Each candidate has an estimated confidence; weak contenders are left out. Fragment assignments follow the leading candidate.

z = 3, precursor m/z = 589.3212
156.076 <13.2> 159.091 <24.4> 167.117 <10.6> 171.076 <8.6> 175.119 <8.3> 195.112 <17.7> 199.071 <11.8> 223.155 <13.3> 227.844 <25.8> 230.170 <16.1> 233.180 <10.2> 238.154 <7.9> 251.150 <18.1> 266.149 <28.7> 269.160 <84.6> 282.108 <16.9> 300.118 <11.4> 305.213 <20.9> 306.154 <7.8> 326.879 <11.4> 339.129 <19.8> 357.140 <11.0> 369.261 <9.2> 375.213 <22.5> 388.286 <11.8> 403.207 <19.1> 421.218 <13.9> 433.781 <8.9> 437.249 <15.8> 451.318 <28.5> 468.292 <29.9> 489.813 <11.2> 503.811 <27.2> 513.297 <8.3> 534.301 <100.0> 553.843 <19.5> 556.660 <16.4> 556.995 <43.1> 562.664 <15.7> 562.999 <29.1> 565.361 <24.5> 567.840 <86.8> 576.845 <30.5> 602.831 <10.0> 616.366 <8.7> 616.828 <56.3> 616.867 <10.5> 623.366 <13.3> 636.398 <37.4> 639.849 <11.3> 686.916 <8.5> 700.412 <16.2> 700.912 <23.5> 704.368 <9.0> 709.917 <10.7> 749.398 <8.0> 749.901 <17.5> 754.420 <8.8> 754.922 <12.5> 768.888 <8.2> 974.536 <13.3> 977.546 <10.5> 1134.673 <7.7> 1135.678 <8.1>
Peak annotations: 269.160 (y2) | 437.249 (y4) | 534.301 (y5) | 369.261 (b1²⁺) | 433.781 (b2²⁺) | 616.828 (b5²⁺) | 749.398 (b8²⁺) | 251.150 (y2-H2O) | 468.292 (b3-H3PO4²⁺) | 503.811 (b4-H3PO4²⁺) | 1134.673 (b5-H3PO4) | 567.840 (b5-H3PO4²⁺) | 616.366 (b6-H3PO4²⁺) | 700.412 (b8-H3PO4²⁺) | 556.660 (precursor-H3PO4³⁺) | 266.149 (int PPA) | 306.154 (int PAH) | 403.207 (int PPAH) | 305.213 (cleaved tag) | 616.867 (b6-H3PO4²⁺ isotope) | 700.912 (b8-H3PO4²⁺ isotope) | 1135.678 (b5-H3PO4 isotope)
Putative IDs:
  [TMTpro]-K[TMTpro]ES[Phospho]AQPPAHL 99%
PTMs: a TMTpro tag on the N-terminus, a TMTpro tag on K1 and phosphorylation on S3; Chemical formula: C63[13C]14H127N16[15N]4O24P; Monoisotopic mass: 1764.9421 Da; Precursor mass error: -0.2 ppm; Intensity explained: 48%; Bond coverage: 5 of 9; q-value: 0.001; Observed mass: 1764.942 Da; Order taken from the database: S3-Q5, P7-A8, H9-L10

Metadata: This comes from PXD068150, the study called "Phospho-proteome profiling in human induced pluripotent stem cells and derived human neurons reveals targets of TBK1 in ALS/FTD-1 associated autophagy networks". Sample organism: Homo sapiens. Conditions of this sample: method: TMTpro 18-plex, Orbitrap HCD MS2. The proteins underwent trypsin digestion. Fragmentation by HCD.